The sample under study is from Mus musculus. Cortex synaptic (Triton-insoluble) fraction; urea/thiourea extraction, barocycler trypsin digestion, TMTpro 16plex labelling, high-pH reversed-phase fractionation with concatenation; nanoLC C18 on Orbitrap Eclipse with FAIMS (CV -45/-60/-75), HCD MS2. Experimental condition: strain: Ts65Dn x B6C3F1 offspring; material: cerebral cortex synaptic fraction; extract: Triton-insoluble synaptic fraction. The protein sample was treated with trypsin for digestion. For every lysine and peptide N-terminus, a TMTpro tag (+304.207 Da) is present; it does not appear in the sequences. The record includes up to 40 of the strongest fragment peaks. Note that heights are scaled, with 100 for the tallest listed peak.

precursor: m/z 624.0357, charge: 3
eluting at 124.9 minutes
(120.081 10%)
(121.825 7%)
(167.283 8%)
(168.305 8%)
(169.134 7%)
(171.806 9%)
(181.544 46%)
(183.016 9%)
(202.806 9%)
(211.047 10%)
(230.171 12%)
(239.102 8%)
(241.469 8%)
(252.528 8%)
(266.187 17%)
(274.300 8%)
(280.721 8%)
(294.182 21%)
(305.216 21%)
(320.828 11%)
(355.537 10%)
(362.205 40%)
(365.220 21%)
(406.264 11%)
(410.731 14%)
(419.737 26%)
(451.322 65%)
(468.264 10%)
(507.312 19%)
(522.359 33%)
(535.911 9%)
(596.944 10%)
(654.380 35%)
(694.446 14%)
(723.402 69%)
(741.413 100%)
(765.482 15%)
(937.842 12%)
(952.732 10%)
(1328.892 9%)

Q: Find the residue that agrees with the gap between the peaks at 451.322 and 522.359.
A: Gap 71.037: alanine (A), residue mass 71.037.

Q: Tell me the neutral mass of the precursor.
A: 1869.085 Da, calculated as (m/z − 1.00728) × 3.

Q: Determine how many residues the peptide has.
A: Residues: 13.

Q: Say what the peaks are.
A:
mz,ion
741.413,b4+
723.402,b4-H2O+
451.322,y1+
654.380,b3+
522.359,y2+
294.182,int. PPV
365.220,int. PPVA
305.216,whole tag
507.312,b2+
765.482,y5+
694.446,y4+
406.264,b1+
120.081,imm. F

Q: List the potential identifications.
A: TTFSPPVAAATAK
Chance of being right: 99%

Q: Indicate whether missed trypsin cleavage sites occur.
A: No, none.

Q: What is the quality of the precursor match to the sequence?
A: m/z calculated: 624.0358. Resulting error: -0.2 ppm.

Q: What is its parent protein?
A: Rap1 GTPase-activating protein 2 (Rap1gap2, Q5SVL6), residues 522 to 534.